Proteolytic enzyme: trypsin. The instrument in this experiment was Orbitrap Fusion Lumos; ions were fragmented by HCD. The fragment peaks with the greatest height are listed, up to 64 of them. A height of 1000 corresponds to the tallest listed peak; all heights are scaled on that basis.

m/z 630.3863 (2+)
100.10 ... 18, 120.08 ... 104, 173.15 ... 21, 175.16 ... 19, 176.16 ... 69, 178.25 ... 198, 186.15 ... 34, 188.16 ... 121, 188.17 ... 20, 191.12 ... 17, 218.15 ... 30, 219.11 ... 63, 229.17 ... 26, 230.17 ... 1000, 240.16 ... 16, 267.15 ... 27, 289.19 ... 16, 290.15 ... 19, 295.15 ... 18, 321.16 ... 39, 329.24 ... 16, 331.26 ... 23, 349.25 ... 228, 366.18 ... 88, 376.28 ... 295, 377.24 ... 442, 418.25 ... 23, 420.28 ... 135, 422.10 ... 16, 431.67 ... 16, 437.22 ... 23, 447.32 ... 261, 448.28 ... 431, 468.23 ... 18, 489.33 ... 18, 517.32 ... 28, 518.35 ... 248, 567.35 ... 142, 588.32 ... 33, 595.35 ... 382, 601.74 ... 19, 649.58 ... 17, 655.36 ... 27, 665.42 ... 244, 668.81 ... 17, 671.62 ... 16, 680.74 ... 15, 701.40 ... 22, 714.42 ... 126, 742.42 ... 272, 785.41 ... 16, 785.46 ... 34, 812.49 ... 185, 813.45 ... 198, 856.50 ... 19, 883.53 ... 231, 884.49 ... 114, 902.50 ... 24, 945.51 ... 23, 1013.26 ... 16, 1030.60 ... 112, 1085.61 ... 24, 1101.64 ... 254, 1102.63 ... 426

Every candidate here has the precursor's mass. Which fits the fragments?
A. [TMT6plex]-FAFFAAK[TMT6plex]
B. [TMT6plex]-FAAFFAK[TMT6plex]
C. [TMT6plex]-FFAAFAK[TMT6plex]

Pick A, [TMT6plex]-FAFFAAK[TMT6plex]. b and y ions that find a matching peak: 12 for A, 8 for B and 8 for C.

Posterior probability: 99%
Assignments: 376.28 = y1, 447.32 = y2, 518.35 = y3, 665.42 = y4, 812.49 = y5, 883.53 = y6, 377.24 = b1, 448.28 = b2, 595.35 = b3, 742.42 = b4, 813.45 = b5, 884.49 = b6, 349.25 = a1, 420.28 = a2, 567.35 = a3, 714.42 = a4, 785.46 = a5, 856.50 = a6, 191.12 = int AF-CO, 219.11 = int AF, 267.15 = int FF-CO, 290.15 = int FAA, 295.15 = int FF, 366.18 = int AFF, 437.22 = int AFFA, 120.08 = imm F, 230.17 = tag ion